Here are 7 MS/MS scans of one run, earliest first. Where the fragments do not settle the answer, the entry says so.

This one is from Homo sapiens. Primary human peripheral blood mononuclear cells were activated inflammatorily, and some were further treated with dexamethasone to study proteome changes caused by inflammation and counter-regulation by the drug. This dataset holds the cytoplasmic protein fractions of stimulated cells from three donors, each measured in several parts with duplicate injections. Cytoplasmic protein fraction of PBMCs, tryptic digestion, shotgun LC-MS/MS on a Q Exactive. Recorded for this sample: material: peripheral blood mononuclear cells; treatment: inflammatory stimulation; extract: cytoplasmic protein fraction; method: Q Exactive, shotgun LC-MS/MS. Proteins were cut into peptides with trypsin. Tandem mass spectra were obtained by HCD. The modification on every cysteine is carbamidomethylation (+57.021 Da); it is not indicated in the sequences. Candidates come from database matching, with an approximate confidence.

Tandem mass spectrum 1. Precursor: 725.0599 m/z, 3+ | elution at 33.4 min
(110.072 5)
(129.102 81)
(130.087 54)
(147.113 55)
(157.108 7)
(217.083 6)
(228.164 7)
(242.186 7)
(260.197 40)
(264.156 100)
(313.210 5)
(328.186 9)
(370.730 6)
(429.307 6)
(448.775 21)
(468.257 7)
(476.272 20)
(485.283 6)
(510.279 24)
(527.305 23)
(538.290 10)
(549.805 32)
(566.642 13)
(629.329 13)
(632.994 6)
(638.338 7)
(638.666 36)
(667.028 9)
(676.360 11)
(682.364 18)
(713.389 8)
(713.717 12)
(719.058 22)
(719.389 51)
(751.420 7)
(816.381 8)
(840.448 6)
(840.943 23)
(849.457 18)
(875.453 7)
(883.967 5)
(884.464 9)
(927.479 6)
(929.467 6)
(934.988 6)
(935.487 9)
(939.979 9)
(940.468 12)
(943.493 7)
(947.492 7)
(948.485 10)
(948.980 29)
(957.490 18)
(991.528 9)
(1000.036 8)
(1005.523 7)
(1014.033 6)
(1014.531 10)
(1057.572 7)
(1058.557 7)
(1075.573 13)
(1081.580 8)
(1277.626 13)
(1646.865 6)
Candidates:
1) RRVDQLKSDQSRLDSELK	fairly high, 90%
Assignments:
y1-H2O	129.102
y1-NH3	130.087
y1	147.113
b2^2	157.108
int SE	217.083
y2-H2O	242.186
y2	260.197
b4^2	264.156
b2	313.210
b5^2	328.186
b7^2	448.775
y4	476.272
int QSRL	485.283
b4-NH3	510.279
b4	527.305
y9^2	538.290
b9^2	549.805
b5-NH3	638.338
precursor-H2O^3	719.058
precursor-NH3^3	719.389
b6-NH3	751.420
b14-H2O^2	840.448
b14-NH3^2	840.943
b14^2	849.457
b15-H2O^2	883.967
b15-NH3^2	884.464
b16-H2O^2	948.485
b16-NH3^2	948.980
b16^2	957.490
y17-H2O^2	1000.036
b17-NH3^2	1005.523
b17^2	1014.033
b17^2+i	1014.531
y9-H2O	1057.572
y9-NH3	1058.557
y9	1075.573
b9-NH3	1081.580
y11	1277.626
y14	1646.865

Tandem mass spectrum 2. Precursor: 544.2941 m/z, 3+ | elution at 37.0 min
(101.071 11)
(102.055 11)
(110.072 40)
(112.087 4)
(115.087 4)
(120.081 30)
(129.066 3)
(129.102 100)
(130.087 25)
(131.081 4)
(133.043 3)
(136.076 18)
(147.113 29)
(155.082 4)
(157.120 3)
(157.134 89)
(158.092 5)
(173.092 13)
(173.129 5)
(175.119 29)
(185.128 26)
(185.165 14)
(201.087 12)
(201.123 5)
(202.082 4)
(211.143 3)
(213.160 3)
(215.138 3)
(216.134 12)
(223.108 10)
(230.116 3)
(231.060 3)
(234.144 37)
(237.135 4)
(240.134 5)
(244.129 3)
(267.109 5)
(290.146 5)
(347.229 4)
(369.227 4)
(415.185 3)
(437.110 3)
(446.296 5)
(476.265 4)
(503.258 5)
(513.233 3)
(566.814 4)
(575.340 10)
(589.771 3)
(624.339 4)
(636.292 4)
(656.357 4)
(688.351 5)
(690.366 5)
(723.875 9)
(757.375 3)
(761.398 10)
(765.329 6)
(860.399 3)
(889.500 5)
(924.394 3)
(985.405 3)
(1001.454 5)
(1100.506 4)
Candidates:
1) ALAENSGVKAN(+0.98)EVISK	high, 99%
Assignments:
imm(E)	102.055
y1-H2O	129.102
y1-NH3	130.087
y1	147.113
a2	157.134
b2	185.128
y4-NH3^2	215.138
y2-H2O	216.134
y2	234.144
int SGV	244.129
y3	347.229
int AN(+0.98)EV	415.185
y4	446.296
y11^2	566.814
y5	575.340
y13^2	688.351
y6	690.366
y14^2	723.875
y7	761.398
y8	889.500

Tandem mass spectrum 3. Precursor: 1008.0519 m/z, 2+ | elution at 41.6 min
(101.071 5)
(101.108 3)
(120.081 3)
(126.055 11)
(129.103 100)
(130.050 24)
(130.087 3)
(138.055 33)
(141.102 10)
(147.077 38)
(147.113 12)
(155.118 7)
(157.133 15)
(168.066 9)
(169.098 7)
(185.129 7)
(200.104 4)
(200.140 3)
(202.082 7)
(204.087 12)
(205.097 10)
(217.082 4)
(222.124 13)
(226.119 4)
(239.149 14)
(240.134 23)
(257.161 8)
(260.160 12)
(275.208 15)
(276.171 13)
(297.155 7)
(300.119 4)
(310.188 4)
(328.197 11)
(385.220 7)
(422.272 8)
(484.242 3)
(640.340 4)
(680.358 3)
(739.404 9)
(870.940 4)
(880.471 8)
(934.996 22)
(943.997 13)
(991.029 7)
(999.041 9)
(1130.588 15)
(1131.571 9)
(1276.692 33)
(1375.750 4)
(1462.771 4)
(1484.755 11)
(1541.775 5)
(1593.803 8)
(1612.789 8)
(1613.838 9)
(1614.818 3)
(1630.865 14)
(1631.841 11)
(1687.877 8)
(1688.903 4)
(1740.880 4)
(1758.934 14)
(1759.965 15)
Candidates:
1) KQAGPASVPLRTEEEFKK	high, 99%
Assignments:
imm(Q)	101.071
a1	101.108
imm(F)	120.081
y1-H2O	129.103
y1-NH3	130.087
y1	147.113
int AGP	226.119
b2-H2O	239.149
b2-NH3	240.134
b2	257.161
y2	275.208
int AGPA	297.155
b3-H2O	310.188
b3	328.197
b4	385.220
y3	422.272
b7	640.340
y5	680.358
b8	739.404
b16^2	870.940
b17^2	934.996
y17^2	943.997
precursor-H2O^2	999.041
y10	1276.692
y11	1375.750
y12	1462.771
b15	1593.803
y14-NH3	1613.838
y14	1630.865
y15	1687.877
b16	1740.880
y16	1758.934

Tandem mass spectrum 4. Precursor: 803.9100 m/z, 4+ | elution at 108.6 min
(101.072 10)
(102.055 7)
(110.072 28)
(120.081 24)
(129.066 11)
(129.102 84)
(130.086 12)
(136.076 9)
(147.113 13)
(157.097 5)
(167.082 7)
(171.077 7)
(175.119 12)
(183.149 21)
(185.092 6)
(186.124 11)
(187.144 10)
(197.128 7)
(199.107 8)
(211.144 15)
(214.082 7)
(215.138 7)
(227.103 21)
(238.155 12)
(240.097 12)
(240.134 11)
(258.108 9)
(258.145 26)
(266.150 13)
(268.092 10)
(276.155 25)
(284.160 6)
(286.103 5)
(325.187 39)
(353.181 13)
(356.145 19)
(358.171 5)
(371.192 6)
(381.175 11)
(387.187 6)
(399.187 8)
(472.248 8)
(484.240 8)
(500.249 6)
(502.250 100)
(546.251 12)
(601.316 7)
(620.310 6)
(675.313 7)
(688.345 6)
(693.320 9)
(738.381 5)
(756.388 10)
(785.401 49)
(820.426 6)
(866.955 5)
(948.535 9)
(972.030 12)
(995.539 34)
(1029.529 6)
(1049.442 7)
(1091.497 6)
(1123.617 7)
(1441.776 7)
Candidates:
1) (+42.01)-M(+15.99)SSTIFSTGGKDPLSANHSLKPLPSVPEEK	fairly high, 90%
Assignments:
imm(E)	102.055
imm(H)	110.072
imm(F)	120.081
y1-H2O	129.102
y1-NH3	130.086
y1	147.113
int PS-CO	157.097
int PS-H2O	167.082
int PL-CO	183.149
int PS	185.092
int GK	186.124
int TI-CO	187.144
int VP	197.128
int PE-CO	199.107
int PL	211.144
int TI	215.138
int PE	227.103
y2-H2O	258.145
int PSV-H2O	266.150
y2	276.155
int PSV	284.160
int PEE	356.145
int GGKD	358.171
y3-H2O	387.187
y4-H2O	484.240
y4	502.250
y5	601.316
int PLSANH	620.310
b13-H2O^2	675.313
y6	688.345
y7	785.401
y16^2	866.955
y18^2	972.030
y9	995.539
y19^2	1029.529
y10	1123.617

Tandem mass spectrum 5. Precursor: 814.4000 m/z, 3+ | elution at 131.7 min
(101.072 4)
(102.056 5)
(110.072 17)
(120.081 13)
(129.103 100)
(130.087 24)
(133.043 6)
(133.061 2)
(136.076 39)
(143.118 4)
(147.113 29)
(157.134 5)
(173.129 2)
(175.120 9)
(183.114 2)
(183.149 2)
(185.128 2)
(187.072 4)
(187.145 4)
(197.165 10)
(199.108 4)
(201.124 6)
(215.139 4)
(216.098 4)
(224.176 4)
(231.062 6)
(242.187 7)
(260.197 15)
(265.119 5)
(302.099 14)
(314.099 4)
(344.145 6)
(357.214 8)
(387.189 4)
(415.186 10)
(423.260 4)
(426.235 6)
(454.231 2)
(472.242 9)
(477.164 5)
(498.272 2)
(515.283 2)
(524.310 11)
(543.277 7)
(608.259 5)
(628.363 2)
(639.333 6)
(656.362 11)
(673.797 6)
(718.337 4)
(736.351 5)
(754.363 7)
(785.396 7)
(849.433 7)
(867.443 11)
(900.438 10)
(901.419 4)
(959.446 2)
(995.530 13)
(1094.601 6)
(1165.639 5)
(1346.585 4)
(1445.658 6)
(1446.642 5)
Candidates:
1) KLDDAIEDCTNAVKLDDTYIK at M+1	fairly high, 90%
Assignments:
imm(E)	102.056
y1-H2O	129.103
y1-NH3	130.087
imm(C(cam))	133.043
imm(Y)	136.076
y1	147.113
int AI-CO	157.134
int AI	185.128
int DA	187.072
int TN	216.098
b2-H2O	224.176
int DD	231.062
b2	242.187
y2	260.197
int TY	265.119
int DDA	302.099
int LDD	344.145
b3	357.214
int LDDA	415.186
y3	423.260
b4-H2O	454.231
b4	472.242
y8^2	498.272
a5	515.283
y4	524.310
b5	543.277
a6	628.363
y5	639.333
b6	656.362
b12^2	673.797
y6-H2O	736.351
y6	754.363
b7	785.396
y7-H2O	849.433
y7	867.443
b8	900.438
b16^2	901.419
y8	995.530
y9	1094.601
y10	1165.639
b12	1346.585
b13	1445.658

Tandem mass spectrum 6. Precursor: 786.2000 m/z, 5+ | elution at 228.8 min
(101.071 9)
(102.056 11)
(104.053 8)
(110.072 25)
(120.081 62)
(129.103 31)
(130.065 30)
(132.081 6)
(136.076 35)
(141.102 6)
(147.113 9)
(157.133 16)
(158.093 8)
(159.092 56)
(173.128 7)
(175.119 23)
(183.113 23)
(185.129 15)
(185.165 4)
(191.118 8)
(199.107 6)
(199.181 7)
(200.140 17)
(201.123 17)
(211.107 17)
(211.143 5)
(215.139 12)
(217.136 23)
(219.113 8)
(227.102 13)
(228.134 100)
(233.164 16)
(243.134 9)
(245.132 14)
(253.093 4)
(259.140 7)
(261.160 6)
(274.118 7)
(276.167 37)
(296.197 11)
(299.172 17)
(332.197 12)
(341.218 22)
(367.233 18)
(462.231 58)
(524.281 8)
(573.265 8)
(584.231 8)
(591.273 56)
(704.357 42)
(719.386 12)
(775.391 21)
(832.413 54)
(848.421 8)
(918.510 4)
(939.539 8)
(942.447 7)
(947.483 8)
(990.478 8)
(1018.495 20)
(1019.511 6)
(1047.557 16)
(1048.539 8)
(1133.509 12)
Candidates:
1) LNLAFIANLFNRYPALHKPEN(+0.98)QDIDWGALEGETR	very low, 25%
2) LNLAFIAN(+0.98)LFNRYPALHKPENQDIDWGALEGETR	very low, 20%
3) LNLAFIANLFN(+0.98)RYPALHKPENQDIDWGALEGETR	very low, 20%
4) LNLAFIANLFNRYPALHKPENQ(+0.98)DIDWGALEGETR	very low, 15%
Assignments, taking the likeliest candidate:
imm(Q)	101.071
imm(E)	102.056
imm(H)	110.072
imm(F)	120.081
imm(Y)	136.076
int LA-CO	157.133
y1-NH3	158.093
imm(W)	159.092
y1	175.119
int LA	185.129
int AF-CO	191.118
int PE-CO	199.107
a2	200.140
b2-NH3	211.107
int LE-CO	215.139
int AF	219.113
int PE	227.102
b2	228.134
int FI-CO	233.164
int LE	243.134
y2-NH3	259.140
int FI	261.160
y2	276.167
int NLA	299.172
int LAF	332.197
b3	341.218
y4	462.231
y5-H2O	573.265
y5	591.273
y6	704.357
y7	775.391
y8	832.413
y9	1018.495

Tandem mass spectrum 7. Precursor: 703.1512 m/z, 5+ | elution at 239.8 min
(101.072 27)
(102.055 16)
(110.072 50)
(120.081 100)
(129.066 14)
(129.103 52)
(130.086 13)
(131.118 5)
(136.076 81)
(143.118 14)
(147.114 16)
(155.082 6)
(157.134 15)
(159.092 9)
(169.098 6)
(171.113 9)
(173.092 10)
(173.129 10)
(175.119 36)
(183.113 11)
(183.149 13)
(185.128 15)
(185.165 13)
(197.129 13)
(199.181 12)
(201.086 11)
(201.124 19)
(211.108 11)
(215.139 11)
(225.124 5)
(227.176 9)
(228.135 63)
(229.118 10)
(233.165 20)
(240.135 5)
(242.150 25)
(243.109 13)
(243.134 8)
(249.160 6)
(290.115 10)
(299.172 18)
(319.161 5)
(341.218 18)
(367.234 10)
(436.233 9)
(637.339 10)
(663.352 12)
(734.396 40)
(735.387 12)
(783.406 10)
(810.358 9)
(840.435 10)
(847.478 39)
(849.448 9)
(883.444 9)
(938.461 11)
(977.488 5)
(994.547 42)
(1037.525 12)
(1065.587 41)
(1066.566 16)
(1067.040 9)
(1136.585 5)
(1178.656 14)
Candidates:
1) AGNYEEALQLYQHAVQYFLHVVKYEAQGDK	fairly high, 90%
Assignments:
a2	101.072
imm(E)	102.055
imm(H)	110.072
imm(F)	120.081
b2	129.066
y1-H2O	129.103
y1-NH3	130.086
imm(Y)	136.076
y1	147.114
b3	243.109
int AVQ	299.172
y3	319.161
int QHAV	436.233
y11^2	637.339
y7	810.358
y14-NH3^2	840.435
y8	938.461
y9	1037.525
y18^2	1066.566
y10	1136.585